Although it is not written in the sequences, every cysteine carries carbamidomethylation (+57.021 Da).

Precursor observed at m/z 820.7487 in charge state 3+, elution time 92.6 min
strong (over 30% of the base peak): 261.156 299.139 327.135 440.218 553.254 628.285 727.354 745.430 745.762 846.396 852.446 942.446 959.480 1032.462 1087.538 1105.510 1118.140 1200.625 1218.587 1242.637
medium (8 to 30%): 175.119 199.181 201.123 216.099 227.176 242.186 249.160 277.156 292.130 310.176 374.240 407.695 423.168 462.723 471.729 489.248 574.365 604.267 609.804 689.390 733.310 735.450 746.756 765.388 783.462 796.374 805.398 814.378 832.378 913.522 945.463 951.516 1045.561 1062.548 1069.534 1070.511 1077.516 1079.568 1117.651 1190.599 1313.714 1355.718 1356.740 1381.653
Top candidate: CR[Methyl]APEVSQYIYQVYDSILKN (prob. 0.55); or CRAPE[Methyl]VSQYIYQVYDSILKN (prob. 0.30)
From protein: AP-2 complex subunit beta (AP2B1, P63010) | Protein positions: 918-937 | Organism: Homo sapiens
Identified fragments for the leading candidate: 261.156: y2 | 374.240: y3 | 407.695: b7²⁺ | 440.218: int. YIY | 462.723: b8-H2O²⁺ | 471.729: b8²⁺ | 553.254: b9²⁺ | 574.365: y5 | 609.804: b10²⁺ | 628.285: b5 | 689.390: y6 | 727.354: b6 | 796.374: b7-H2O | 814.378: b7 | 852.446: y7 | 942.446: b8 | 951.516: y8 | 1062.548: y9-NH3 | 1077.516: a9 | 1079.568: y9 | 1105.510: b9 | 1190.599: a10 | 1218.587: b10 | 1242.637: y10 | 1355.718: y11 | 1381.653: b11

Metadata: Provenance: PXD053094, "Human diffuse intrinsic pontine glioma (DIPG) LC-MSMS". Organism of origin: Homo sapiens. Experimental condition: material: anti-Flag immunoprecipitate from whole-cell lysate; extract: Flag affinity pull-down, SDS-PAGE gel bands. Peptides were produced with trypsin as the protease. Mass spectrometer: Q Exactive HF. Fragmentation method: HCD.